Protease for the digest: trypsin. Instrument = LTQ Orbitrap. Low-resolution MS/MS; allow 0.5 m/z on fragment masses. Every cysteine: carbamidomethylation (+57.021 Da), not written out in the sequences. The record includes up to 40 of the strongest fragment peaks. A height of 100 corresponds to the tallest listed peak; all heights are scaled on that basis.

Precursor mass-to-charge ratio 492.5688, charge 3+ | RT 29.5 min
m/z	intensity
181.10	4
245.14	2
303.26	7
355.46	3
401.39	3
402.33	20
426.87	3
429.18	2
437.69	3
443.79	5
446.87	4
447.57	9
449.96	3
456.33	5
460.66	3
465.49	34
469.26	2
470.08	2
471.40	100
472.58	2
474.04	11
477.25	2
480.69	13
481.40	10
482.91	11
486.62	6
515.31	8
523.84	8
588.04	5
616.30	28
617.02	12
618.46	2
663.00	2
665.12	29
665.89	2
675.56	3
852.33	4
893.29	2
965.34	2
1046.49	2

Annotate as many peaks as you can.
303.26 (y2), 402.33 (y3), 515.31 (y4), 675.56 (y5), 1046.49 (y8), 523.84 (y8^2), 588.04 (y9^2), 616.30 (y10^2), 665.12 (y11^2), 443.79 (y11^3), 245.14 (b2), 401.39 (b7^2), 481.40 (b8^2), 486.62 (precursor-H2O^3)

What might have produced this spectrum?
- M(ox)PGKPCNCLVQR	0.95

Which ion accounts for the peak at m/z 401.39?
Assignment for m/z 401.39: b7^2, i.e. the first 7 residues (MPGKPCN), charge 2+.

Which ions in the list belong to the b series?
b2, b7 and b8.